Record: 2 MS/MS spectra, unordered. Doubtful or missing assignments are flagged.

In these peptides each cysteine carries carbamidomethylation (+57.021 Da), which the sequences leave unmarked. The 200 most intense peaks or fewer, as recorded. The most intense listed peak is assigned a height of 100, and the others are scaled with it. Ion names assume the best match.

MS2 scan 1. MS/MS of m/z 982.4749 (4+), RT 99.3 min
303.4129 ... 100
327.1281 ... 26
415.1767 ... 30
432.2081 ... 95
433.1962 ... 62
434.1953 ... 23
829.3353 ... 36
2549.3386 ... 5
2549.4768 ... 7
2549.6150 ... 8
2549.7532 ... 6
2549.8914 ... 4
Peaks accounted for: nothing assigned
Ranking: {"NNYPM[Oxidation]RAAPAPPGCHQN[Deamidated]GVIRNQFVPPPHAFGNQR": 0.30, "NN[Deamidated]YPM[Oxidation]RAAPAPPGCHQNGVIRNQFVPPPHAFGNQR": 0.05, "NNYPM[Oxidation]RAAPAPPGCHQNGVIRN[Deamidated]QFVPPPHAFGNQR": 0.05, "QSPDAPTALPALADYHECTACRVSFHSLEAYLAHK": 0.05}

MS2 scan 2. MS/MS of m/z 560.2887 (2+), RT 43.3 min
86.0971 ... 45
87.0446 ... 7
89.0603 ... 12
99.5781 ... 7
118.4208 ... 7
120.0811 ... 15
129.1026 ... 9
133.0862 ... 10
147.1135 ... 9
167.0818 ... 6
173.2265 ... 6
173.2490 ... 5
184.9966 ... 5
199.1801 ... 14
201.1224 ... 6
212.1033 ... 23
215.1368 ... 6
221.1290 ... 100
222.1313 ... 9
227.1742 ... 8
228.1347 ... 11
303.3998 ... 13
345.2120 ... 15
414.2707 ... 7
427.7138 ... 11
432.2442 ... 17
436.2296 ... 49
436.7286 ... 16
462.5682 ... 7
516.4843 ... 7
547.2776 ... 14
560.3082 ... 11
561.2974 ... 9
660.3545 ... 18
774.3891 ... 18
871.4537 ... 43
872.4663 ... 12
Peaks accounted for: [(86.0971, "Imm-L/I"), (120.0811, "Imm-F"), (129.1026, "y1-H2O"), (147.1135, "y1"), (212.1033, "int PN"), (221.1290, "a2"), (222.1313, "a2 iso1"), (228.1347, "int NI"), (345.2120, "y3"), (427.7138, "y8-NH3++"), (432.2442, "y4"), (436.2296, "y8++"), (436.7286, "y8++ iso1"), (547.2776, "y5"), (660.3545, "y6"), (774.3891, "y7"), (871.4537, "y8")]
Ranking: {"TFPNIDSPTK": 0.99}
Theoretical neutral mass: 1118.5608 Da; Precursor mass error: +1.8 ppm; Cleavages seen: 7 of 9; Order not fixed by the main ion series: T1-F2, P8-T9

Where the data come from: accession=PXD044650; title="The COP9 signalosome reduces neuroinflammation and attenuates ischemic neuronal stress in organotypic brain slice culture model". Species: Mus musculus. Proteomics of BV2 mouse microglial cells treated with the NEDDylation-modifying drugs MLN4924 or CSN5i-3, compared with solvent control, to assess how CSN5 activity changes the microglial proteome. Cells were treated for 6 h under basal culture conditions. Conditions of this sample: strain: BV2; material: BV2 microglial cells lysate; time: 6 h. Proteins were proteolysed with trypsin. The spectra were recorded on Q Exactive HF.